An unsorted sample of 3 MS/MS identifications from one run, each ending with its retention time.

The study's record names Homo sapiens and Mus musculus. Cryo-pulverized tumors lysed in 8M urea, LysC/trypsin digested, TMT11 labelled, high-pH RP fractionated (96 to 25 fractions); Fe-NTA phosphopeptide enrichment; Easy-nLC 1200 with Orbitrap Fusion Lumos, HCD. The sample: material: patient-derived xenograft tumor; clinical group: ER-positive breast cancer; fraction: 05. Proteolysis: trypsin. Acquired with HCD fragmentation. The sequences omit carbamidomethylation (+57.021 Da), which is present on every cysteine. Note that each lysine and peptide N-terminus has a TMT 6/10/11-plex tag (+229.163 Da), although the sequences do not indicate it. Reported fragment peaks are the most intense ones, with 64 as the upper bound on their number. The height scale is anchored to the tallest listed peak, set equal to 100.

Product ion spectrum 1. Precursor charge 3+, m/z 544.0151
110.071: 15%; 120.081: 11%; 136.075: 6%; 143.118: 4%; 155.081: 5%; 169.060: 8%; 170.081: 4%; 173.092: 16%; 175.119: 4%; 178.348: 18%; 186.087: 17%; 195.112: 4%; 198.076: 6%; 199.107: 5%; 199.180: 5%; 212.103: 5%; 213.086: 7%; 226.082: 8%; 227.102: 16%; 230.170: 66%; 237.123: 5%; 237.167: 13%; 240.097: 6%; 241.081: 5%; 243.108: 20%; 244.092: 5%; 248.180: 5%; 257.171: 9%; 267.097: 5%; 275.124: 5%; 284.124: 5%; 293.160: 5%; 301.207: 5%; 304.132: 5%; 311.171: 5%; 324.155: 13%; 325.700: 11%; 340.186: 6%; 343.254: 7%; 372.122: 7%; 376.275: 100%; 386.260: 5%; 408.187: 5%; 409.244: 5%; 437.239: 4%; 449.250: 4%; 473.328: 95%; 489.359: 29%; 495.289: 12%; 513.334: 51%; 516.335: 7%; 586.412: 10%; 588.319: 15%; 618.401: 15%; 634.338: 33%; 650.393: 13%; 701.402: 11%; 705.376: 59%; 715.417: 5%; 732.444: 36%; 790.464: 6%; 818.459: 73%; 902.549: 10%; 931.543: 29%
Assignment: AFADALLIIPK (very strong, 99%)
Fragment matches:
110.071: 15% = n/a; 120.081: 11% = imm F; 136.075: 6% = n/a; 143.118: 4% = n/a; 155.081: 5% = n/a; 169.060: 8% = n/a; 170.081: 4% = n/a; 173.092: 16% = n/a; 175.119: 4% = n/a; 178.348: 18% = n/a; 186.087: 17% = n/a; 195.112: 4% = n/a; 198.076: 6% = n/a; 199.107: 5% = n/a; 199.180: 5% = n/a; 212.103: 5% = n/a; 213.086: 7% = n/a; 226.082: 8% = n/a; 227.102: 16% = n/a; 230.170: 66% = whole tag; 237.123: 5% = n/a; 237.167: 13% = y2++; 240.097: 6% = n/a; 241.081: 5% = n/a; 243.108: 20% = n/a; 244.092: 5% = n/a; 248.180: 5% = n/a; 257.171: 9% = n/a; 267.097: 5% = n/a; 275.124: 5% = n/a; 284.124: 5% = n/a; 293.160: 5% = n/a; 301.207: 5% = b1; 304.132: 5% = n/a; 311.171: 5% = n/a; 324.155: 13% = n/a; 325.700: 11% = n/a; 340.186: 6% = n/a; 343.254: 7% = n/a; 372.122: 7% = n/a; 376.275: 100% = y1; 386.260: 5% = n/a; 408.187: 5% = n/a; 409.244: 5% = n/a; 437.239: 4% = n/a; 449.250: 4% = n/a; 473.328: 95% = y2; 489.359: 29% = n/a; 495.289: 12% = n/a; 513.334: 51% = n/a; 516.335: 7% = n/a; 586.412: 10% = y3; 588.319: 15% = n/a; 618.401: 15% = n/a; 634.338: 33% = b4; 650.393: 13% = n/a; 701.402: 11% = n/a; 705.376: 59% = b5; 715.417: 5% = n/a; 732.444: 36% = n/a; 790.464: 6% = a6; 818.459: 73% = b6; 902.549: 10% = n/a; 931.543: 29% = b7
Elution time: 100.1 minutes

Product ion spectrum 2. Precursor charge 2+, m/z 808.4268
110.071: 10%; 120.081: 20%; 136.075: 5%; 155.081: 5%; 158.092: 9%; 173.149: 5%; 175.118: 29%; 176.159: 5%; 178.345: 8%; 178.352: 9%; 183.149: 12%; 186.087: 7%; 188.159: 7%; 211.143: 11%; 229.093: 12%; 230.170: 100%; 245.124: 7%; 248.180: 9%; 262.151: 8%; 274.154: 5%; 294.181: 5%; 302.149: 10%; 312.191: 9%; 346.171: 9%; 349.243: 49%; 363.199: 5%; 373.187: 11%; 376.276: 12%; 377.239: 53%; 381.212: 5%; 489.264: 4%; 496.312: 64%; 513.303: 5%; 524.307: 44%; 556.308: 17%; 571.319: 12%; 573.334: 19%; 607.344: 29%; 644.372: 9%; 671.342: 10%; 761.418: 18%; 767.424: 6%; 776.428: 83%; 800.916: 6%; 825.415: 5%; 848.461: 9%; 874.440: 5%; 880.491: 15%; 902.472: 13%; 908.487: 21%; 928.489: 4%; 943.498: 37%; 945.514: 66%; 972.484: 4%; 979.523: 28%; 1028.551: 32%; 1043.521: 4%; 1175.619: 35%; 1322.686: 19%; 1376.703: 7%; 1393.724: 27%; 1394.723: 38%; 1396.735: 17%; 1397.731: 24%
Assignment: FFM(+15.99)PGFAPLTSR (very strong, 99%)
Fragment matches:
110.071: 10% = n/a; 120.081: 20% = imm F; 136.075: 5% = n/a; 155.081: 5% = n/a; 158.092: 9% = y1-NH3; 173.149: 5% = n/a; 175.118: 29% = y1; 176.159: 5% = n/a; 178.345: 8% = n/a; 178.352: 9% = n/a; 183.149: 12% = n/a; 186.087: 7% = n/a; 188.159: 7% = n/a; 211.143: 11% = n/a; 229.093: 12% = n/a; 230.170: 100% = whole tag; 245.124: 7% = y2-NH3; 248.180: 9% = n/a; 262.151: 8% = y2; 274.154: 5% = n/a; 294.181: 5% = internal PLT-H2O; 302.149: 10% = internal PGF; 312.191: 9% = internal PLT; 346.171: 9% = y3-NH3; 349.243: 49% = a1; 363.199: 5% = y3; 373.187: 11% = internal PGFA; 376.276: 12% = n/a; 377.239: 53% = b1; 381.212: 5% = n/a; 489.264: 4% = n/a; 496.312: 64% = a2; 513.303: 5% = n/a; 524.307: 44% = b2; 556.308: 17% = y5-NH3; 571.319: 12% = n/a; 573.334: 19% = y5; 607.344: 29% = b3-CH4SO; 644.372: 9% = y6; 671.342: 10% = b3; 761.418: 18% = b5-CH4SO; 767.424: 6% = n/a; 776.428: 83% = parent-CH4SO++; 800.916: 6% = n/a; 825.415: 5% = b5; 848.461: 9% = y8; 874.440: 5% = n/a; 880.491: 15% = n/a; 902.472: 13% = n/a; 908.487: 21% = b6-CH4SO; 928.489: 4% = y9-NH3; 943.498: 37% = n/a; 945.514: 66% = y9; 972.484: 4% = b6; 979.523: 28% = b7-CH4SO; 1028.551: 32% = y10-CH4SO; 1043.521: 4% = b7; 1175.619: 35% = y11-CH4SO; 1322.686: 19% = n/a; 1376.703: 7% = n/a; 1393.724: 27% = n/a; 1394.723: 38% = n/a; 1396.735: 17% = n/a; 1397.731: 24% = n/a
Elution time: 84.9 minutes

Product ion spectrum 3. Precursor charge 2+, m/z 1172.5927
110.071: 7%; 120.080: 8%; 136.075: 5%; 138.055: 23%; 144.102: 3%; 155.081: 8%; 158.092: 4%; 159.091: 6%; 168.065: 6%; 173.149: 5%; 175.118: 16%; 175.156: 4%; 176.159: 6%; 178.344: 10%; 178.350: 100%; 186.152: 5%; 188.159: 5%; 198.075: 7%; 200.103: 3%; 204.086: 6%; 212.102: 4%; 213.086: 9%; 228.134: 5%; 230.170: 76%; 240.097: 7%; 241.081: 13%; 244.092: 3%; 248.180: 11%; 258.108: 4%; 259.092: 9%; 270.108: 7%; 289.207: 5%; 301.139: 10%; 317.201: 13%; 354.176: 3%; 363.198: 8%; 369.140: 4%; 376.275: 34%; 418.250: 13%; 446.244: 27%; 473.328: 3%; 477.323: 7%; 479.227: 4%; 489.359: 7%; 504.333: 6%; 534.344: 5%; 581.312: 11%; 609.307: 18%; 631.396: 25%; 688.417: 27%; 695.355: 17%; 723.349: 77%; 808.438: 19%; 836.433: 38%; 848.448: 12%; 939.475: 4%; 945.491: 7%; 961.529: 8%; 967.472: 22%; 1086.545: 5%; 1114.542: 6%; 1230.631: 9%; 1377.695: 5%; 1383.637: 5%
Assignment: SEYNIMFGPDICGPGTK (very strong, 99%)
Fragment matches:
110.071: 7% = n/a; 120.080: 8% = imm F; 136.075: 5% = imm Y; 138.055: 23% = n/a; 144.102: 3% = n/a; 155.081: 8% = internal GP; 158.092: 4% = n/a; 159.091: 6% = n/a; 168.065: 6% = n/a; 173.149: 5% = n/a; 175.118: 16% = n/a; 175.156: 4% = n/a; 176.159: 6% = n/a; 178.344: 10% = n/a; 178.350: 100% = n/a; 186.152: 5% = n/a; 188.159: 5% = n/a; 198.075: 7% = n/a; 200.103: 3% = n/a; 204.086: 6% = n/a; 212.102: 4% = internal GPG; 213.086: 9% = internal PD; 228.134: 5% = internal NI; 230.170: 76% = whole tag; 240.097: 7% = n/a; 241.081: 13% = n/a; 244.092: 3% = n/a; 248.180: 11% = n/a; 258.108: 4% = n/a; 259.092: 9% = n/a; 270.108: 7% = internal GPD; 289.207: 5% = a1; 301.139: 10% = n/a; 317.201: 13% = b1; 354.176: 3% = n/a; 363.198: 8% = n/a; 369.140: 4% = n/a; 376.275: 34% = y1; 418.250: 13% = a2; 446.244: 27% = b2; 473.328: 3% = n/a; 477.323: 7% = y2; 479.227: 4% = n/a; 489.359: 7% = n/a; 504.333: 6% = n/a; 534.344: 5% = y3; 581.312: 11% = a3; 609.307: 18% = b3; 631.396: 25% = y4; 688.417: 27% = y5; 695.355: 17% = a4; 723.349: 77% = b4; 808.438: 19% = a5; 836.433: 38% = b5; 848.448: 12% = y6; 939.475: 4% = a6; 945.491: 7% = n/a; 961.529: 8% = y7; 967.472: 22% = b6; 1086.545: 5% = a7; 1114.542: 6% = b7; 1230.631: 9% = y10; 1377.695: 5% = y11; 1383.637: 5% = b10
Elution time: 80.7 minutes